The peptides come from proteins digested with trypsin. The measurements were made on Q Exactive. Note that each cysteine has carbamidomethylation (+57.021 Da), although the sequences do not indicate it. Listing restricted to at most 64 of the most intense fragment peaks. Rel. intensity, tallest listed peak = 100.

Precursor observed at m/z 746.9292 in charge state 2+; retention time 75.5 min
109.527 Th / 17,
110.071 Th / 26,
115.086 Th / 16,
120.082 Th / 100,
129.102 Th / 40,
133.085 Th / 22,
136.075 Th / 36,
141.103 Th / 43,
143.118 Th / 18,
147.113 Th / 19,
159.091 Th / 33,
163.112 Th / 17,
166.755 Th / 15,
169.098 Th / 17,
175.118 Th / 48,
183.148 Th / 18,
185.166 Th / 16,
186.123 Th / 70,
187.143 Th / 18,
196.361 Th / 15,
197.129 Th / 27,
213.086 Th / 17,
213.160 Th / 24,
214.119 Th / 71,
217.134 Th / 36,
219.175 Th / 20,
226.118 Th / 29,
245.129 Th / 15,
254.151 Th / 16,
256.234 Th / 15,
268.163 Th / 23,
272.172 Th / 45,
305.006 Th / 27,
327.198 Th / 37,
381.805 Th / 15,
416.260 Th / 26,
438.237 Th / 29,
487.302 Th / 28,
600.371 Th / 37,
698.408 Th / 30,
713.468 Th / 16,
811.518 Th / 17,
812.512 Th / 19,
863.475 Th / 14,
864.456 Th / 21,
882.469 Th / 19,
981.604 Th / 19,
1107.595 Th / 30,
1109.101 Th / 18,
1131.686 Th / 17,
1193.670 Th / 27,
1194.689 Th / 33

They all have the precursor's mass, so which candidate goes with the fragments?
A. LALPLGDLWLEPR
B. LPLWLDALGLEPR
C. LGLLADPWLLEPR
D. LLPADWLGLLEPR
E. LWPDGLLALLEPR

Best fit: E

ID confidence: 0.99
Peak assignments:
- 175.118: y1 +R
- 272.172: y2 +P
- 698.408: y6
- 811.518: y7 +L
- 981.604: y9 +GL
- 1193.670: y11 +PD
- 159.091: imm W